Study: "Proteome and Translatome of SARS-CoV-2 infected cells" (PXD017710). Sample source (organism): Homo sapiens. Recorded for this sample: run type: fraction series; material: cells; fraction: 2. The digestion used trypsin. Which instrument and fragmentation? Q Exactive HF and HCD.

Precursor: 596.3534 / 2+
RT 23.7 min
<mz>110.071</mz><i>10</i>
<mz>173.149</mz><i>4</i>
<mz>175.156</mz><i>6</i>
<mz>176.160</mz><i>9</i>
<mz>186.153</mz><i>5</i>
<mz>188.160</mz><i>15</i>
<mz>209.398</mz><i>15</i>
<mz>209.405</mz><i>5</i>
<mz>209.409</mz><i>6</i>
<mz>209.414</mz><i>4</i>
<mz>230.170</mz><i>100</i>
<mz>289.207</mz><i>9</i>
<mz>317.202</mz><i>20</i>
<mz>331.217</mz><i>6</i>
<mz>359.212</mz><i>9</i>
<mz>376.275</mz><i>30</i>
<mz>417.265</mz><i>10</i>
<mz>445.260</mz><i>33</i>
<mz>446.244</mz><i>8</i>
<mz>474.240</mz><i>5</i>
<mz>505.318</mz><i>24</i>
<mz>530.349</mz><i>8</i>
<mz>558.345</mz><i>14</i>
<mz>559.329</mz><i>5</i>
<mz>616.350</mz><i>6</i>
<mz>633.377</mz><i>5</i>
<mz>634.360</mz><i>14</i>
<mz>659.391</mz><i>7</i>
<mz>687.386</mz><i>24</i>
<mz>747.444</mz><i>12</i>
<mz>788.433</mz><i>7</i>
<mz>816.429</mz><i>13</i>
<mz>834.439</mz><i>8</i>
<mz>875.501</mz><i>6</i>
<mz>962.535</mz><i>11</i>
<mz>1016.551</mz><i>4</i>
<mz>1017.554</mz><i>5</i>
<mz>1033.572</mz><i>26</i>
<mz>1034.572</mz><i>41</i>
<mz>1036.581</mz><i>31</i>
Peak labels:
y1	376.275
y2	505.318
y3	634.360
y4	747.444
b3	445.260
b4	558.345
b5	687.386
b6	816.429
y3-H2O	616.350
a3	417.265
a4	530.349
a5	659.391
a6	788.433
tag ion	230.170
Proposed sequence: [+229.1629]-GSALEEK[+229.1629] - 0.80; alternatively [+229.1629]-SGALEEK[+229.1629] - 0.10
The order of two neighbouring residues is in doubt.